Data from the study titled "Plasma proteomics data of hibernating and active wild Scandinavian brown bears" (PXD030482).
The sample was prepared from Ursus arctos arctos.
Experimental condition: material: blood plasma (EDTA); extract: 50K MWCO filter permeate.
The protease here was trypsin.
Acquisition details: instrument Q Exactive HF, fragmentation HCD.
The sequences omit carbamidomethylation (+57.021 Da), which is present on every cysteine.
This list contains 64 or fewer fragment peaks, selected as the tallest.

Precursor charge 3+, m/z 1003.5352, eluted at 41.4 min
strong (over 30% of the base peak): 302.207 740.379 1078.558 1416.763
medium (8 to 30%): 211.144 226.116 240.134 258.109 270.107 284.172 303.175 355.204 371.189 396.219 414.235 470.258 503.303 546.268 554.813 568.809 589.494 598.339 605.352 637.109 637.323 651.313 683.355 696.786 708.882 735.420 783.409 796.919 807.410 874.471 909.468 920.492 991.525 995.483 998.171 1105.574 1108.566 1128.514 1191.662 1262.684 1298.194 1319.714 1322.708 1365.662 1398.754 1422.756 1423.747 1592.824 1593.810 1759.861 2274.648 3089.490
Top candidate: KVADALTTAAGHLDDLPGALSALSDLHAHK (strong)
PTMs: none
Calculated monoisotopic mass: 3007.5727 Da
Matched intensity: 56%
Backbone bonds with an ion: 14 of 29
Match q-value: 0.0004
Order not shown by the fragments: K1-D4, A5-H12, L13-D15, S24-D25, L26-H27, H29-K30
Matched peaks: 211.144 (b2-NH3) | 226.116 (int(PGA)) | 258.109 (int(ADA)) | 284.172 (y2) | 303.175 (y5++) | 355.204 (y3) | 396.219 (b4-H2O) | 414.235 (b4) | 568.809 (b12++) | 605.352 (y5) | 708.882 (y14++) | 740.379 (b15++) | 783.409 (b8-NH3) | 796.919 (b16++) | 807.410 (y7) | 909.468 (b19++) | 920.492 (y8) | 991.525 (y9) | 1078.558 (y10) | 1191.662 (y11) | 1262.684 (y12) | 1298.194 (y26++) | 1319.714 (y13) | 1398.754 (y14-H2O) | 1416.763 (y14) | 1422.756 (b29-H2O++) | 1592.824 (b16)